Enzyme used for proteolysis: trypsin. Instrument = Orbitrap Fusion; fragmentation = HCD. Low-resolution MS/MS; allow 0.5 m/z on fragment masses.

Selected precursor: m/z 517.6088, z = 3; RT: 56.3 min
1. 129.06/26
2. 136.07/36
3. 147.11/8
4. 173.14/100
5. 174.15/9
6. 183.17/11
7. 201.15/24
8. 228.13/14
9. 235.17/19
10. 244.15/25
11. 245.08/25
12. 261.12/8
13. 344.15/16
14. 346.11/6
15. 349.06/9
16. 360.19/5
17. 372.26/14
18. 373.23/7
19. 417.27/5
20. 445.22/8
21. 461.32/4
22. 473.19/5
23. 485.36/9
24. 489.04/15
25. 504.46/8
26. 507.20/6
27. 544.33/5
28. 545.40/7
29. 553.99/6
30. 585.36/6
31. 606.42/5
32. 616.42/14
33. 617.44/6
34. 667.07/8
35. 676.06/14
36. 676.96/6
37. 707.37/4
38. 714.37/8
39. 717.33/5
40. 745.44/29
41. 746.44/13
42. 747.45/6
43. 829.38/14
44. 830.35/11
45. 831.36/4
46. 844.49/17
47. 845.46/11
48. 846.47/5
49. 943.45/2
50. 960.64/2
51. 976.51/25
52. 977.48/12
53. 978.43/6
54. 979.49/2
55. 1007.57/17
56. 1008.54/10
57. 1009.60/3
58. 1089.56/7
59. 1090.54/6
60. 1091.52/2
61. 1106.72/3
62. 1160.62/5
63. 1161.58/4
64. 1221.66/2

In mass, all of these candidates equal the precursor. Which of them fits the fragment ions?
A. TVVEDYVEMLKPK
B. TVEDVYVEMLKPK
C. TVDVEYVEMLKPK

It's B: TVEDVYVEMLKPK. Compare the matched b and y ions: 14 for A, 18 for B and 14 for C.

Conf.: 0.99
Peak annotations:
a2 173.14
Imm-Y 136.07
y6 745.44
y1-H2O 129.06
y2 244.15
b2 201.15
y8 1007.57
y7 844.49
y5 616.42
y11^2+ 676.06
y3 372.26
y6 isotope 746.44
b2-H2O 183.17
y7 isotope 845.46
y8 isotope 1008.54
y4 485.36
y11-H2O^2+ 667.07
y1 147.11
b4 445.22
y8^2+ 504.46
y5 isotope 617.44
y9^2+ 553.99
a4 417.27
b5 544.33
b6 707.37
y9 1106.72
y10 1221.66